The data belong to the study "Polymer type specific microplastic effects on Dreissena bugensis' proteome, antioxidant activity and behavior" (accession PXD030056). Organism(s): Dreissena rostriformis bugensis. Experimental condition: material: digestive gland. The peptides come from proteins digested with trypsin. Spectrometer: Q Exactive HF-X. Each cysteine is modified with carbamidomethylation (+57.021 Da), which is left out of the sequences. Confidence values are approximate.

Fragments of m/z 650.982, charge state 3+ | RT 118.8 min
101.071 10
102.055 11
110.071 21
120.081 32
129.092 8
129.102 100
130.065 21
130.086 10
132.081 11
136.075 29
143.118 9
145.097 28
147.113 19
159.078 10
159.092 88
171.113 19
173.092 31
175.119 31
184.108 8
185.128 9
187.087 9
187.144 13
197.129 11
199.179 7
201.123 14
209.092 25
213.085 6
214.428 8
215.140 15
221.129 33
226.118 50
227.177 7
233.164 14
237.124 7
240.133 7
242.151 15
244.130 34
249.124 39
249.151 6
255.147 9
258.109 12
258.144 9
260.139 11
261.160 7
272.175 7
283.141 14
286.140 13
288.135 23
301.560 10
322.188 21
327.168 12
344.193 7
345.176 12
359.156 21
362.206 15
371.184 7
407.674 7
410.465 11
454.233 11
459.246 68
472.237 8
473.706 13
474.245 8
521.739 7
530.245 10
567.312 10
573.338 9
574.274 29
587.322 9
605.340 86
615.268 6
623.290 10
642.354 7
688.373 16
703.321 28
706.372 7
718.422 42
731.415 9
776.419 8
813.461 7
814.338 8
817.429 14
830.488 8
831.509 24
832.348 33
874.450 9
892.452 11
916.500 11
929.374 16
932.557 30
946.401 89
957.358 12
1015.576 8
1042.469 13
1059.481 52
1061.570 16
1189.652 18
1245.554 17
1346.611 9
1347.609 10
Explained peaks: 175.119 (y1); 322.188 (y2); 459.246 (y3); 574.274 (y4); 703.321 (y5); 832.348 (y6); 946.401 (y7); 473.706 (y7++); 1059.481 (y8); 530.245 (y8++); 1245.554 (y9); 623.290 (y9++); 1346.611 (y10); 244.130 (b2); 345.176 (b3); 173.092 (b3++); 706.372 (b6); 892.452 (b7); 814.338 (y6-H2O); 407.674 (y6-H2O++); 929.374 (y7-NH3); 1042.469 (y8-NH3); 521.739 (y8-NH3++); 226.118 (b2-H2O); 327.168 (b3-H2O); 587.322 (b5-H2O); 688.373 (b6-H2O); 874.450 (b7-H2O); 187.144 (internal-LT-CO); 197.129 (internal-LT-H2O); 215.140 (internal-LT); 221.129 (internal-TF-CO); 233.164 (internal-FL-CO); 249.124 (internal-TF); 260.139 (internal-TW-CO); 261.160 (internal-FL); 288.135 (internal-TW); 362.206 (internal-TFL); 102.055 (immonium E); 110.071 (immonium H); 120.081 (immonium F); 159.092 (immonium W); 1347.609 (y10 iso1)
Candidate peptides:
#1 DKTFLTWLNEEDHFR (99%)
PTMs: none | Elemental formula: C89H127N23O27 | Intensity explained: 53% | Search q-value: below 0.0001 | From protein: Arginine kinase (DPMN_045310, A0A9D4I1A3) | Residues: 268-282 | Precursor neutral mass: 1949.924 Da | Stretches of unproven order: D1-K2, F4-L5